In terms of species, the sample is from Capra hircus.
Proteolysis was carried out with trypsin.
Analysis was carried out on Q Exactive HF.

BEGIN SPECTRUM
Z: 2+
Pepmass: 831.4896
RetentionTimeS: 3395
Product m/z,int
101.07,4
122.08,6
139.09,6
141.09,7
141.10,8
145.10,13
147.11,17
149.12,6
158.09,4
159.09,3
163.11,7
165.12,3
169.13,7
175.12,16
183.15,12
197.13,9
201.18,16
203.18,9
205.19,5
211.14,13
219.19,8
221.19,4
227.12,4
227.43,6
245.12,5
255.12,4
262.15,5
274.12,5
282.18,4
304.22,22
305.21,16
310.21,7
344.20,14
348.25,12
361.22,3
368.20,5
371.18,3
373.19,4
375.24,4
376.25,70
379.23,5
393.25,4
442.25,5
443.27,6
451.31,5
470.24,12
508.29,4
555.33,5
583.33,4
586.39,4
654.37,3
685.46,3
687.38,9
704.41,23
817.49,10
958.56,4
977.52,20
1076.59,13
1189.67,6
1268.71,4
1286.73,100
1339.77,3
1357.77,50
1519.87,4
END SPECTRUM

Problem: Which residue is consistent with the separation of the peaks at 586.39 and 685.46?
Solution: It works out to 99.07, which fits valine (V) (residue mass 99.07).

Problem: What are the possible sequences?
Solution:
  [iTRAQ8plex]-APLVC[Carbamidomethyl]LPVFVSR [almost certain, 99%]

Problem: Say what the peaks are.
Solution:
| m/z | ion |
|---|---|
| 1286.73 | y11 |
| 376.25 | b1 |
| 704.41 | y6 |
| 977.52 | y8 |
| 175.12 | y1 |
| 344.20 | y3-NH3 |
| 211.14 | int. PL |
| 1076.59 | y9 |
| 183.15 | int. PL-CO |
| 348.25 | a1 |
| 470.24 | int. PLVC[Carbamidomethyl] |
| 817.49 | y7 |
| 197.13 | int. PV |
| 687.38 | y6-NH3 |
| 310.21 | int. PLV |
| 169.13 | int. PV-CO |
| 1189.67 | y10 |
| 443.27 | int. PVFV |
| 274.12 | int. C[Carbamidomethyl]L |
| 245.12 | y2-NH3 |
| 262.15 | y2 |
| 958.56 | b6 |
| 586.39 | b3 |
| 583.33 | int. PLVC[Carbamidomethyl]L |
| 1268.71 | y11-H2O |
| 373.19 | int. LVC[Carbamidomethyl] |
| 158.09 | y1-NH3 |
| 508.29 | y4 |
| 371.18 | int. C[Carbamidomethyl]LP |
| 361.22 | y3 |
| 685.46 | b4 |

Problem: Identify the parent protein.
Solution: DUF1907 domain-containing protein (A0A8C2RA27), residues 245 to 256; it is shared, with other genes numbering 2.

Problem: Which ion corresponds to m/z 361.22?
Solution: The peak at m/z 361.22 belongs to y3, i.e. the last 3 residues (VSR), charge 1+.